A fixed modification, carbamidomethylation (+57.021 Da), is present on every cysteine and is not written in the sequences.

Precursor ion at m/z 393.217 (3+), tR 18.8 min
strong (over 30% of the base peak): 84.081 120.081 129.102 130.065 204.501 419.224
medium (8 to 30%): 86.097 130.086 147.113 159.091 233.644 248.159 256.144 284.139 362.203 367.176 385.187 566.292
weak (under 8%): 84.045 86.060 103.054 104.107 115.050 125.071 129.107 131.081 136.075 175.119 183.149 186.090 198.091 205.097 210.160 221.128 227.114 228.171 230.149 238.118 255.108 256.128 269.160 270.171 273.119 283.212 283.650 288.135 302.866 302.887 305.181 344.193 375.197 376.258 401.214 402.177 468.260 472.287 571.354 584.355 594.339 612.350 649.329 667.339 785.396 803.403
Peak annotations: [(147.113, "y1 +K"), (248.159, "y2 +T"), (305.181, "y3 +G"), (362.203, "y4 +G"), (419.224, "y5 +G"), (566.292, "y6 +F"), (283.650, "y6 2+"), (667.339, "y7 +T"), (228.171, "b2 +KV"), (612.350, "b5 +PWT"), (129.102, "y1-H2O"), (130.086, "y1-NH3"), (230.149, "y2-H2O"), (344.193, "y4-H2O"), (401.214, "y5-H2O"), (649.329, "y7-H2O"), (210.160, "b2-H2O"), (594.339, "b5-H2O"), (584.355, "a5"), (273.119, "int(GGGT)"), (367.176, "int(PWT-H2O)"), (385.187, "int(PWT)"), (84.081, "Imm-K-NH3"), (120.081, "Imm-F"), (159.091, "Imm-W")]
Proposed peptide: KVPWTFGGGTK
Assignment confidence: 99%
Molecular formula: C56H84N14O14; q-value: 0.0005; Precursor neutral mass: 1176.629 Da; Order not fixed by the main ion series: K1-V2, P3-W4

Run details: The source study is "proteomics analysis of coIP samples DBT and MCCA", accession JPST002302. Species sampled: Mus musculus. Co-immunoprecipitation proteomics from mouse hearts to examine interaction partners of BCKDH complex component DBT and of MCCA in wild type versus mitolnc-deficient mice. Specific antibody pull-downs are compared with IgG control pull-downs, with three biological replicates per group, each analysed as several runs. Digestion was done with trypsin. The measurements used Q Exactive as the mass spectrometer and HCD for fragmentation.